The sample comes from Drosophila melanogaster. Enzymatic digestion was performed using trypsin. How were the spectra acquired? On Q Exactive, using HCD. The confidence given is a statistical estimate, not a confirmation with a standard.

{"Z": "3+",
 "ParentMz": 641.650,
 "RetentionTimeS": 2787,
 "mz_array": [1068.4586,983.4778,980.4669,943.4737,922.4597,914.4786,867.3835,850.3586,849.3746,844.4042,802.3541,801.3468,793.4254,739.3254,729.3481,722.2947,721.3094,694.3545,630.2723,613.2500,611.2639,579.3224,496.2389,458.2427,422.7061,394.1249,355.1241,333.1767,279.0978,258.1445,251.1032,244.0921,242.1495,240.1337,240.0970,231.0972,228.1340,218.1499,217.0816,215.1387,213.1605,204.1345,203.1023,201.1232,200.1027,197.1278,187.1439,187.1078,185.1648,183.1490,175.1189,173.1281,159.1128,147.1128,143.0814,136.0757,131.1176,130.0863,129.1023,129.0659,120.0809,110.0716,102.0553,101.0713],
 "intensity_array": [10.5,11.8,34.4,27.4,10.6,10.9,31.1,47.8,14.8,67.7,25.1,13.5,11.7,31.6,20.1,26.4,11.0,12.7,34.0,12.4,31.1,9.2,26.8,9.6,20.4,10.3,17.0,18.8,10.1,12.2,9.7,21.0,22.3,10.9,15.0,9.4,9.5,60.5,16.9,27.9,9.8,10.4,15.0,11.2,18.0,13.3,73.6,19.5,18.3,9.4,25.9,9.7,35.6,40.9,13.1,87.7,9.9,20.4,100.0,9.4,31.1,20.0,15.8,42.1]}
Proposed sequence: TLKEEQDVLQQDYDAK [0.99]
Elemental formula: C82H131N21O32
Theoretical neutral mass: 1921.9269 Da
Matched intensity: 67%
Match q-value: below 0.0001
Residues whose order the peaks leave open: T1-L2, K3-D7
Ions assigned: {"y1-H2O": 129.1023, "imm(Y)": 136.0757, "a2": 187.1439, "b7": 844.4042, "y2": 218.1499, "y7-NH3": 850.3586, "imm(Q)": 101.0713, "y1": 147.1128, "y8": 980.4669, "y6": 739.3254, "y5": 611.2639, "y7": 867.3835, "b2": 215.1387, "b8": 943.4737, "y4": 496.2389, "y6-NH3": 722.2947, "LQ internal": 242.1495, "QD internal": 244.0921, "b7^2+": 422.7061, "y1-NH3": 130.0863, "y3": 333.1767, "VL-CO internal": 185.1648, "imm(E)": 102.0553, "y7-H2O": 849.3746, "b2-H2O": 197.1278, "KE internal": 258.1445, "y2-NH3": 201.1232, "y6-H2O": 721.3094, "KE-H2O internal": 240.1337, "DYD internal": 394.1249, "DY internal": 279.0978, "VL internal": 213.1605, "DY-CO internal": 251.1032}